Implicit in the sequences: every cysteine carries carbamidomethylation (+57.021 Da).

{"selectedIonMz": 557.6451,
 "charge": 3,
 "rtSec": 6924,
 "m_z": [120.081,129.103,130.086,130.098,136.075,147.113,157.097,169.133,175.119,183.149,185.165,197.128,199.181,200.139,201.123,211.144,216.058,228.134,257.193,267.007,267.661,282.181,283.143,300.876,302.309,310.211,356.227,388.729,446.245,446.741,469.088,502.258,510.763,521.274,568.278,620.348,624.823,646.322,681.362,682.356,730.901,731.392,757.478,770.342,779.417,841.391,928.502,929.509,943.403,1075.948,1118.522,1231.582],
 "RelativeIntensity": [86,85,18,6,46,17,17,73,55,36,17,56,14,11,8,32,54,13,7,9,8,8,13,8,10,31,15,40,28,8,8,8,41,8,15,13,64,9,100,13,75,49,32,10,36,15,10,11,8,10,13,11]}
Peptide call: LPVLLDEDRVQAFR (0.99)
Mods: none
Calculated mass: 1669.9152 Da
Share of listed intensity explained: 61%
Bonds covered: 11 of 13
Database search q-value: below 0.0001
Protein match: Mucin-2 (Fcgbpl1, E9PVG8)
Residues: 920-933
Taxon: Mus musculus
Peak labels: 175.119 [y1+], 521.274 [y4+], 620.348 [y5+], 388.729 [y6++], 446.245 [y7++], 510.763 [y8++], 568.278 [y9++], 624.823 [y10++], 681.362 [y11++], 730.901 [y12++], 779.417 [y13++], 211.144 [b2+], 310.211 [b3+], 502.258 [y8-NH3++], 1118.522 [y9-NH3+], 1231.582 [y10-NH3+], 183.149 [a2+], 169.133 [internal PV-CO], 197.128 [internal PV], 200.139 [internal VQ-CO], 228.134 [internal VQ], 120.081 [immonium F]

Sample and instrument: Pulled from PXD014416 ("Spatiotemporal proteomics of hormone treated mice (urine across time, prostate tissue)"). Organism(s): Mus musculus. The sample: material: prostate; treatment: untreated; time: 8 weeks. Cleaved with trypsin. Data were collected with HCD fragmentation on Q Exactive.